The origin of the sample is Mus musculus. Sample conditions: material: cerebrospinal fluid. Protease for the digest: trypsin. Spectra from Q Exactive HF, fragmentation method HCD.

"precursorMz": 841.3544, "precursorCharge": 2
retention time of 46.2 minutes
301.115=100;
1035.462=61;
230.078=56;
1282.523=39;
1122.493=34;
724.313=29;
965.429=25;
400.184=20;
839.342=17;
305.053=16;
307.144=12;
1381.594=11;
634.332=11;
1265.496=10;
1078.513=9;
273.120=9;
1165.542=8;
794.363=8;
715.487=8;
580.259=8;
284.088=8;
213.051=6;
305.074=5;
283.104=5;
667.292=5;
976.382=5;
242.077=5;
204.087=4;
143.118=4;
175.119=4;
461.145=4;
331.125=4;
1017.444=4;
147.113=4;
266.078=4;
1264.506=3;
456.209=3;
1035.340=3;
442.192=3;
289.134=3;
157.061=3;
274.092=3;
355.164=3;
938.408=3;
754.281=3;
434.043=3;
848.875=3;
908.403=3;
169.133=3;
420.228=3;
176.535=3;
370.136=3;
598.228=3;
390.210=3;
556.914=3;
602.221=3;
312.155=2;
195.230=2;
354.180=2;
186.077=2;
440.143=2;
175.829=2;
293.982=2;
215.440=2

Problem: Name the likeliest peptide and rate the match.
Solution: NDAVC[Carbamidomethyl]SPVDGSC[Carbamidomethyl]IC[Carbamidomethyl]K, probability 99%

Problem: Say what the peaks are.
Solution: y(1)+ at 147.11, y(2)+ at 307.14, y(3)+ at 420.23, y(4)+ at 580.26, y(5)+ at 667.29, y(6)+ at 724.31, y(7)+ at 839.34, y(8)+ at 938.41, y(9)+ at 1035.46, y(10)+ at 1122.49, y(11)+ at 1282.52, y(12)+ at 1381.59, b(2)+ at 230.08, b(3)+ at 301.12, b(4)+ at 400.18, y(2)-H2O+ at 289.13, y(9)-H2O+ at 1017.44, y(11)-H2O+ at 1264.51, y(11)-NH3+ at 1265.50, b(2)-NH3+ at 213.05, b(3)-H2O+ at 283.10, b(3)-NH3+ at 284.09, a(3)+ at 273.12, int PVD at 312.16, int PVDGS at 456.21

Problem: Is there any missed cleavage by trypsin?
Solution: It has none.

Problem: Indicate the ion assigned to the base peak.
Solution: That's b(3)+ at m/z 301.115, in other words the first 3 residues (NDA), charge 1+.

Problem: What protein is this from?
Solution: Multiple epidermal growth factor-like domains protein 10 (Megf10, Q6DIB5), residues 460 to 474.

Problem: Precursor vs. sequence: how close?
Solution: Calculated m/z: 841.3526; error: +2.2 ppm.